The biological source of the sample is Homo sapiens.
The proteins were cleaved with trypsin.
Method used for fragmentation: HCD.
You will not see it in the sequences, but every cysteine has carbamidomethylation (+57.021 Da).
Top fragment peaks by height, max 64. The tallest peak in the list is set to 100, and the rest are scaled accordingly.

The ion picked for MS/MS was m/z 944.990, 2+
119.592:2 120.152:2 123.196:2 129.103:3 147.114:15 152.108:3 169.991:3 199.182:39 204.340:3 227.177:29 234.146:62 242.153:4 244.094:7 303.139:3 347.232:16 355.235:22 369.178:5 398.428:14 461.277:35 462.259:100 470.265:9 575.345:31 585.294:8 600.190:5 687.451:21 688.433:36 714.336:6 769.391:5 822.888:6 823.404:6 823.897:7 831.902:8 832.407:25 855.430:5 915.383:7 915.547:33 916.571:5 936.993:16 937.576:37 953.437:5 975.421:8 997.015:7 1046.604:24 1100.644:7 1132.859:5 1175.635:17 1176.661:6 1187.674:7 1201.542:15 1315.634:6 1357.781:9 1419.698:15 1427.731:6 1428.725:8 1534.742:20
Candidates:
- LLQDDEEMNILIN(deam)LSK - 99%
PTMs: deamidation on N13 | Explained intensity: 67% | Residues whose order the peaks leave open: N9-I10
Peak labels:
119.592 2 ?
120.152 2 ?
123.196 2 ?
129.103 3 y1-H2O
147.114 15 y1
152.108 3 ?
169.991 3 ?
199.182 39 a2
204.340 3 ?
227.177 29 b2
234.146 62 y2
242.153 4 internal LQ
244.094 7 internal QD
303.139 3 ?
347.232 16 y3
355.235 22 b3
369.178 5 ?
398.428 14 ?
461.277 35 ?
462.259 100 y4
470.265 9 b4
575.345 31 y5
585.294 8 b5
600.190 5 ?
687.451 21 ?
688.433 36 y6
714.336 6 b6
769.391 5 ?
822.888 6 y14-H2O 2+
823.404 6 y14-NH3 2+
823.897 7 ?
831.902 8 y14 2+
832.407 25 ?
855.430 5 ?
915.383 7 ?
915.547 33 y8
916.571 5 ?
936.993 16 ?
937.576 37 ?
953.437 5 ?
975.421 8 ?
997.015 7 ?
1046.604 24 y9
1100.644 7 ?
1132.859 5 ?
1175.635 17 y10
1176.661 6 ?
1187.674 7 ?
1201.542 15 b10
1315.634 6 ?
1357.781 9 ?
1419.698 15 y12
1427.731 6 b12
1428.725 8 b12 M+1
1534.742 20 y13